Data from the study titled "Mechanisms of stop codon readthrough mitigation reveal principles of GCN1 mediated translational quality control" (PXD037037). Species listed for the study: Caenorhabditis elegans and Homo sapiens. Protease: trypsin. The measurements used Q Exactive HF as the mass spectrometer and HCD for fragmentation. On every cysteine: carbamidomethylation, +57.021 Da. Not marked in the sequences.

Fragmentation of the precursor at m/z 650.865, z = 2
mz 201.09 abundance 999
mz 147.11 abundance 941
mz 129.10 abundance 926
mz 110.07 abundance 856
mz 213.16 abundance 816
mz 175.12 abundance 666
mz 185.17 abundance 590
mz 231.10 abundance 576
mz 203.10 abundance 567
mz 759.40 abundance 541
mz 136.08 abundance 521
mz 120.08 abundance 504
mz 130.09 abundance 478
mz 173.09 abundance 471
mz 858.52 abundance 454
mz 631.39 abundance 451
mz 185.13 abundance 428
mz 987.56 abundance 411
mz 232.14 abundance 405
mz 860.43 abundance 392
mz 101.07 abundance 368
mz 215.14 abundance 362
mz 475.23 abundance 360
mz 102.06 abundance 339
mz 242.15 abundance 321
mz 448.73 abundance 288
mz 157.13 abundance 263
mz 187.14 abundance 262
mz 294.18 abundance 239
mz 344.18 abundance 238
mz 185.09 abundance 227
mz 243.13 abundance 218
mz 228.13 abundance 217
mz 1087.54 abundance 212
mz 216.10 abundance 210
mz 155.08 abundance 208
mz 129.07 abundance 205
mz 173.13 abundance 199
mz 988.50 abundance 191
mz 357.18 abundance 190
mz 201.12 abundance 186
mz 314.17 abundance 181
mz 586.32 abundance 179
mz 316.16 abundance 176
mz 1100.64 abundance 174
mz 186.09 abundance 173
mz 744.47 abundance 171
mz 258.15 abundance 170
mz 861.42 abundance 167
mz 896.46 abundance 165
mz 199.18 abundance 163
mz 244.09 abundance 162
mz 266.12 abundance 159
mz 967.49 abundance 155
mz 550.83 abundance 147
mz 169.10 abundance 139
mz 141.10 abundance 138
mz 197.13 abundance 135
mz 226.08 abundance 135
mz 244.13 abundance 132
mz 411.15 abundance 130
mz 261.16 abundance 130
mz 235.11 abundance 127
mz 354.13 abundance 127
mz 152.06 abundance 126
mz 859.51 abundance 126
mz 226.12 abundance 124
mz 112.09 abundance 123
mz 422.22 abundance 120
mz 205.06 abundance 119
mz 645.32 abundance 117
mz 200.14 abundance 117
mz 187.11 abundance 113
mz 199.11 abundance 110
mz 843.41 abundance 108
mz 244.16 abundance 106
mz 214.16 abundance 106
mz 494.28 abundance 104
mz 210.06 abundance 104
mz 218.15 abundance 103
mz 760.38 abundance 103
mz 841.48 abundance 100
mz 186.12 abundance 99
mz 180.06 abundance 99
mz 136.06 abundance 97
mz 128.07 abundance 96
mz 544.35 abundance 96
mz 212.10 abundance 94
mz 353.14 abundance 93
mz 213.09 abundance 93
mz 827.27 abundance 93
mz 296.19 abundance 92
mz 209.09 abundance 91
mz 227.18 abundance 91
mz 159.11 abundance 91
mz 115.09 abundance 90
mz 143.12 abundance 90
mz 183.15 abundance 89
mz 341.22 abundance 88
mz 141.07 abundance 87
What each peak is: y1 (147.11), y4 (544.35), y5 (631.39), y6 (744.47), y7 (858.52), y8 (987.56), y8^2+ (494.28), y9 (1100.64), y9^2+ (550.83), b2 (201.09), b3 (314.17), y1-18 (129.10), y1-17 (130.09), y7-17 (841.48), a2 (173.09), int(LEN) (357.18), immonium Q (101.07), immonium E (102.06), immonium R-17 (112.09)
Possible identities:
1. AELENLSQLRK (99%)
Modifications: none
Molecular formula: C55H97N17O19
Monoisotopic mass: 1299.7147 Da
Matched intensity: 29%
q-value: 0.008
Species: Caenorhabditis elegans
Order not shown by the fragments: A1-E2, Q8-R10